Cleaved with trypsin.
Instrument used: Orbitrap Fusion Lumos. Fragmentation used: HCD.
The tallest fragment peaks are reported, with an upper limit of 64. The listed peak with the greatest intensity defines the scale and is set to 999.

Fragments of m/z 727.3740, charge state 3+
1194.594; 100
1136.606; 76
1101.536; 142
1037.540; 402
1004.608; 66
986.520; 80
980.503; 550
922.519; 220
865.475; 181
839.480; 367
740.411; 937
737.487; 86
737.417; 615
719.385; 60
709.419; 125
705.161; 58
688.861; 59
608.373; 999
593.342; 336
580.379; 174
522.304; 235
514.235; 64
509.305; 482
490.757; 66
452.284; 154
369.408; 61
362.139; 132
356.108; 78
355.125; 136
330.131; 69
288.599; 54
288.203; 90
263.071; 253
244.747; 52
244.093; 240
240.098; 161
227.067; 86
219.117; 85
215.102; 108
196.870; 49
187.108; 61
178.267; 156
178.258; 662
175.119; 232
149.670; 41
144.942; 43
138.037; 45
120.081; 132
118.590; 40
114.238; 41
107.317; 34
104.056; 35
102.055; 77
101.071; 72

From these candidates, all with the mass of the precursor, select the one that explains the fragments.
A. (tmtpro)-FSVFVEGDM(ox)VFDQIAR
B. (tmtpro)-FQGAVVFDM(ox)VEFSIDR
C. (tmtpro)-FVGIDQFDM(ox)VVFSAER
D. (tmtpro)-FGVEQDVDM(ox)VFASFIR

D

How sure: secure, 99%
Matched peaks: 608.373 [b3+], 740.411 [y6+], 737.417 [b4+], 980.503 [b6+], 509.305 [b2+], 1037.540 [y9-CH4SO+], 839.480 [y7+], 593.342 [y5+], 263.071 [DM(ox) internal], 244.093 [QD internal], 522.304 [y4+], 175.119 [y1+], 922.519 [y8-CH4SO+], 865.475 [b5+], 580.379 [a3+], 452.284 [b1+], 1101.536 [y9+], 362.139 [VDM(ox) internal], 120.081 [Imm-F], 709.419 [a4+], 215.102 [DV internal], 1194.594 [b8+], 288.203 [y2+], 986.520 [y8+], 102.055 [Imm-E], 1136.606 [y10-CH4SO+], 101.071 [Imm-Q], 330.131 [DVD internal], 187.108 [DV-CO internal]